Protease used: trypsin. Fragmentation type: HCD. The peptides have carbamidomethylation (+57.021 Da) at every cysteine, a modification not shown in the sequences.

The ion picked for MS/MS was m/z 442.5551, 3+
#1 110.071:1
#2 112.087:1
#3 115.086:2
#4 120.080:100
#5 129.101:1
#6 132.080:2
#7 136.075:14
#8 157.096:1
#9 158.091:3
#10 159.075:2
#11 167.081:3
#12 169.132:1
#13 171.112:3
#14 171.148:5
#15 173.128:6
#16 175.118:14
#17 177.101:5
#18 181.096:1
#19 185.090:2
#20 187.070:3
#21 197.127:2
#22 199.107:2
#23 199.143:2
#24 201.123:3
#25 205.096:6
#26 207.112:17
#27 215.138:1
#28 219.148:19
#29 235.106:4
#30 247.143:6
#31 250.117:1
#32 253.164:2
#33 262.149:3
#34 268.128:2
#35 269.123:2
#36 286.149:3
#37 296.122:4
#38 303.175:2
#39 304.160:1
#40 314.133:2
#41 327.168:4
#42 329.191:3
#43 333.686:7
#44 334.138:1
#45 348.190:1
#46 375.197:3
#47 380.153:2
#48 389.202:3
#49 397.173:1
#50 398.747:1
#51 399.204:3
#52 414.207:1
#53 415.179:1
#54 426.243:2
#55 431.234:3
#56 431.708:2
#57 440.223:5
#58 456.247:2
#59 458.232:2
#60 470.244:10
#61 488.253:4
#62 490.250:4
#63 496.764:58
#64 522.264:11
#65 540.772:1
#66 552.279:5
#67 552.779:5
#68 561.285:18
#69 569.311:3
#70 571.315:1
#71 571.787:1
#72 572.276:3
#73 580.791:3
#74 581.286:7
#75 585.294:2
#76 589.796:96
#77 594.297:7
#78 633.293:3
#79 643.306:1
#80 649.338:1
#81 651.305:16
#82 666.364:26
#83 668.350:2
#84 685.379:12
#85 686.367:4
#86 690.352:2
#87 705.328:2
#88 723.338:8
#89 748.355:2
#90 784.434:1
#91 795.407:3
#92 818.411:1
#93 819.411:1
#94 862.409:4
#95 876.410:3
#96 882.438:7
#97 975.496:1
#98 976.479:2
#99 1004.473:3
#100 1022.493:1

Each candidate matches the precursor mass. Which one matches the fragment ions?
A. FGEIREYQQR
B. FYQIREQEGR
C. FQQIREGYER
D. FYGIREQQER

FGEIREYQQR, labeled A.

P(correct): 0.99
Labelled peaks:
120.08	imm. F
589.80	y9 2+
496.76	y7 2+
561.29	y8 2+
136.08	imm. Y
175.12	y1
723.34	y5
581.29	y9-NH3 2+
594.30	y4
205.10	b2
177.10	a2
552.78	y8-H2O 2+ isotope
440.22	y6 2+
552.28	y8-H2O 2+
488.25	y7-NH3 2+
862.41	y6-NH3
431.23	y3
580.79	y9-H2O 2+
286.15	y2-NH3
158.09	y1-NH3
187.07	int GE
303.18	y2
431.71	y6-NH3 2+
705.33	y5-H2O
159.08	int GE-CO
112.09	imm. R-NH3
975.50	y7-NH3
414.21	y3-NH3
334.14	b3